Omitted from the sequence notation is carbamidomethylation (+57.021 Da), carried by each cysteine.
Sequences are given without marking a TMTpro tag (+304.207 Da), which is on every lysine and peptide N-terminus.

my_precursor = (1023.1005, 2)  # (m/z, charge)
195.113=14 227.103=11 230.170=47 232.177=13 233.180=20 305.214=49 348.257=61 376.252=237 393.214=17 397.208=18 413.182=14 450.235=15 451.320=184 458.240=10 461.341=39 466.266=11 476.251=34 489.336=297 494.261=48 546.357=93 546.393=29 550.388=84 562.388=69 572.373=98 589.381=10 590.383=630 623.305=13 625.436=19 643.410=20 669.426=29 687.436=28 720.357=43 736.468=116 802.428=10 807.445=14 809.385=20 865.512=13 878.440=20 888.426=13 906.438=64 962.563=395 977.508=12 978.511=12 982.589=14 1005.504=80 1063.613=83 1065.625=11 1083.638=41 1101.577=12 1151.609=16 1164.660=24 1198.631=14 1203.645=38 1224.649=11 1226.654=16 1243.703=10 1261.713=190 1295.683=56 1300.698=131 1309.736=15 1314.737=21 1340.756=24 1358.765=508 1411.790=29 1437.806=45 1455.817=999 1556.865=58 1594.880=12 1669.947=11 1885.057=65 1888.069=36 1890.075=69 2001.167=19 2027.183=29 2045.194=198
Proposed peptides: {"ALTPPPTTPEWVK": "99%"}
Monoisotopic mass: 2044.1854 Da | Precursor error: +0.5 ppm | Backbone bonds with an ion: 12 of 12 | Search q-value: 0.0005 | Observed mass: 2044.186 Da | Cleavage: one end was not made by the enzyme
Interpreted peaks: internal PP = 195.113; internal PE = 227.103; whole tag = 305.214; a1+ = 348.257; b1+ = 376.252; internal TPPP = 393.214; internal PPTT = 397.208; internal PEW = 413.182; y1+ = 451.320; a2+ = 461.341; b2+ = 489.336; internal PPPTT = 494.261; y2+ = 550.388; a3+ = 562.388; b3-H2O+ = 572.373; b3+ = 590.383; internal PPTTPE = 623.305; b4-H2O+ = 669.426; b4+ = 687.436; y3+ = 736.468; y4+ = 865.512; y5+ = 962.563; b7+ = 982.589; y6+ = 1063.613; b8-H2O+ = 1065.625; b8+ = 1083.638; y7+ = 1164.660; y8-H2O+ = 1243.703; y8+ = 1261.713; b10+ = 1309.736; y9-H2O+ = 1340.756; y9+ = 1358.765; y10-H2O+ = 1437.806; y10+ = 1455.817; y11+ = 1556.865; b12+ = 1594.880; y12+ = 1669.947; precursor+ = 2045.194

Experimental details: This sample is of Rattus norvegicus origin. Recorded for this sample: material: hippocampus; time: young adult (8 weeks old at start); tmt mix: ethanol gavage and water gavage rats; fraction: 9. Proteolytic enzyme: trypsin. Which instrument? Q Exactive HF.